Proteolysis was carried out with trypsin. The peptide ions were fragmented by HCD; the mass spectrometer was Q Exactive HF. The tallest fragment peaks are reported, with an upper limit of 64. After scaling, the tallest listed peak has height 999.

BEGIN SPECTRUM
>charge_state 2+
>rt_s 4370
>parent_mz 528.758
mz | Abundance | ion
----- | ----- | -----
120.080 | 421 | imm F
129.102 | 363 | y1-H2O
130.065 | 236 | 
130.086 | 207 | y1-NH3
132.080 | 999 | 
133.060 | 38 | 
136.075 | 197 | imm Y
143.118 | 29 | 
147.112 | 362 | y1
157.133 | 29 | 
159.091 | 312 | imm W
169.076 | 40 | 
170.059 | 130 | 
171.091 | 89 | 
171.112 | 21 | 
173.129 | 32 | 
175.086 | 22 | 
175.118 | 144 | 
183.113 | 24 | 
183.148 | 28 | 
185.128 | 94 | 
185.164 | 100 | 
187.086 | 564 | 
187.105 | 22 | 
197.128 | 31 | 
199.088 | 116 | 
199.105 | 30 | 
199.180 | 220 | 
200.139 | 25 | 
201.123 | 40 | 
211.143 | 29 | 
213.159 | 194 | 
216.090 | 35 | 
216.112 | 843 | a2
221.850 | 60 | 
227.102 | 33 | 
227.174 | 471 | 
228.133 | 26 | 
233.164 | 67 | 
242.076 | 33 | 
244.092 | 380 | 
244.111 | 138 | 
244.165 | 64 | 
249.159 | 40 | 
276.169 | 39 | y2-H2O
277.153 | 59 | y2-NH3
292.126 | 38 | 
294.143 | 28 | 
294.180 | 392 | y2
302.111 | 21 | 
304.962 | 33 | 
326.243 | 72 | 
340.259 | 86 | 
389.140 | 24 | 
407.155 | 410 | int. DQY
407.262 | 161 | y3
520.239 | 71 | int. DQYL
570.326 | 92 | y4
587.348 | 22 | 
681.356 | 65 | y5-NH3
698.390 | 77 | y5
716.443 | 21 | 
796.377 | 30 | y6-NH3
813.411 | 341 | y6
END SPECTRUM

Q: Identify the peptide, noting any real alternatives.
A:
- GWDQYLFK (prob. 0.99)

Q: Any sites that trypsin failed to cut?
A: Count: 0.

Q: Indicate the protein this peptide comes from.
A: F-box/WD repeat-containing protein 11 (Fbxw11, Q5SRY7), residues 186 to 193.

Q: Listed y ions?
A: y1, y2, y3, y4, y5 and y6.

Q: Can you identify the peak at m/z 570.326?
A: The m/z 570.326 peak is y4, meaning the last 4 residues (YLFK), charge 1+.